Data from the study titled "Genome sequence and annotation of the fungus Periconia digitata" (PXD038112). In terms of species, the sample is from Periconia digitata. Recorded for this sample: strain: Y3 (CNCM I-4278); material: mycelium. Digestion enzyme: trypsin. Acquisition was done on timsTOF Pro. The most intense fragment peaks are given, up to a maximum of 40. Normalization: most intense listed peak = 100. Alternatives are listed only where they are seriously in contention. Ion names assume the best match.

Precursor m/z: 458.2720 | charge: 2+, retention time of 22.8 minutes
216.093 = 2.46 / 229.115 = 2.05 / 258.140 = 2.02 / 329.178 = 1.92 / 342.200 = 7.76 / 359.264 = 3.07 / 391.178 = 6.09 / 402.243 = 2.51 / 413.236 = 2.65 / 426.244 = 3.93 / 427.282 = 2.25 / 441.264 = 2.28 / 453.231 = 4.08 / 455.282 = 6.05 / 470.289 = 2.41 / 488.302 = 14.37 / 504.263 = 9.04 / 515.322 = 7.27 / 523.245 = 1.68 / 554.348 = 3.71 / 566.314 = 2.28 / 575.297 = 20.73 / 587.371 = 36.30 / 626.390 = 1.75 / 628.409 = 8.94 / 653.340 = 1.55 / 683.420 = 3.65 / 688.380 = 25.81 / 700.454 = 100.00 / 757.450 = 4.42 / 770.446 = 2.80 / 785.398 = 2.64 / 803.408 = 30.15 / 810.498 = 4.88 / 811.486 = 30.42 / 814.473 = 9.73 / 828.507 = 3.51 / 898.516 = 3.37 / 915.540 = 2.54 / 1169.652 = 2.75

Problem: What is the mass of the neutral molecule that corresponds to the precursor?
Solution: 914.529 Da, i.e. (m/z − 1.00728) × 2.

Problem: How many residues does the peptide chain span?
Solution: 8 residues in total.

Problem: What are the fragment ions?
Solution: y3 = 359.264; y4 = 488.302; y5 = 587.371; y6 = 700.454; y7 = 828.507; b2 = 216.093; b3 = 329.178; y4-H2O = 470.289; y6-NH3 = 683.420; y7-H2O = 810.498; y7-NH3 = 811.486; b6-NH3 = 653.340; precursor = 915.540; internal-VE = 229.115; internal-LVE = 342.200; internal-VELV = 441.264; internal-LVEL = 455.282

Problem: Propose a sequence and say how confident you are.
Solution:
#1 SQLVELVK - 99%

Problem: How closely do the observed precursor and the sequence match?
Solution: The deviation from the calculated m/z of 458.2791 is -15.5 ppm.